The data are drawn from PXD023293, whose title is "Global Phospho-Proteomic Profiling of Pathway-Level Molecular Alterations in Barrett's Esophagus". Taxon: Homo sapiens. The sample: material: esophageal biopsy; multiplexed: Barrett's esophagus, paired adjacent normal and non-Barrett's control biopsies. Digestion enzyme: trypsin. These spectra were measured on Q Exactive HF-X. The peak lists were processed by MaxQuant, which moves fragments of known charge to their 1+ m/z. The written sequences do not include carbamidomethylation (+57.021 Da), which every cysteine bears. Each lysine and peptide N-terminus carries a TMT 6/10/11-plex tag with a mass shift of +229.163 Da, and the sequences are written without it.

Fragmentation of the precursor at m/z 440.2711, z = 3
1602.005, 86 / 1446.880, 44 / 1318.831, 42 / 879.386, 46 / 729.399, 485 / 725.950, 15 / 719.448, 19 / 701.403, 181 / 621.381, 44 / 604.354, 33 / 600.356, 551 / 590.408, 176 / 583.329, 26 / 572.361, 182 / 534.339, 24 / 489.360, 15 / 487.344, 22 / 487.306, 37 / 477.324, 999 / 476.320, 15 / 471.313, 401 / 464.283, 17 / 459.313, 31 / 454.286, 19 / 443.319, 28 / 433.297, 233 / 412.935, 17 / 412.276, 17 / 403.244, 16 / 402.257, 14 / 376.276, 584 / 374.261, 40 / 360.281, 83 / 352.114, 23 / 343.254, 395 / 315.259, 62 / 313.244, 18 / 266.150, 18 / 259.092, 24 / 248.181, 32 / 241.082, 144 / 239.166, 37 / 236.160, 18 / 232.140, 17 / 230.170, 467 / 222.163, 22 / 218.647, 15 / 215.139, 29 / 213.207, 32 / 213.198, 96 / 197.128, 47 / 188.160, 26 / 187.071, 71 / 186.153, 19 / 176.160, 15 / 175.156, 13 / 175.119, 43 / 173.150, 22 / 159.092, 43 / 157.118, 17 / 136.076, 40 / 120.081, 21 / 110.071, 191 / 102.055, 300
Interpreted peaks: 376.28: y1, 477.32: y2, 239.17: y2(2+), 590.41: y3, 719.45: y4, 343.25: b1, 471.31: b2, 600.36: b3, 729.40: b4, 459.31: y2-H2O, 454.29: b2-NH3, 583.33: b3-NH3, 315.26: a1, 443.32: a2, 572.36: a3, 701.40: a4, 197.13: IT-H2O internal, 215.14: IT internal, 241.08: EE-H2O internal, 259.09: EE internal, 102.06: imm. E, 230.17: whole tag
Sequence: LQEEITK
Probability: 50%
Also possible: IQEEITK, 50%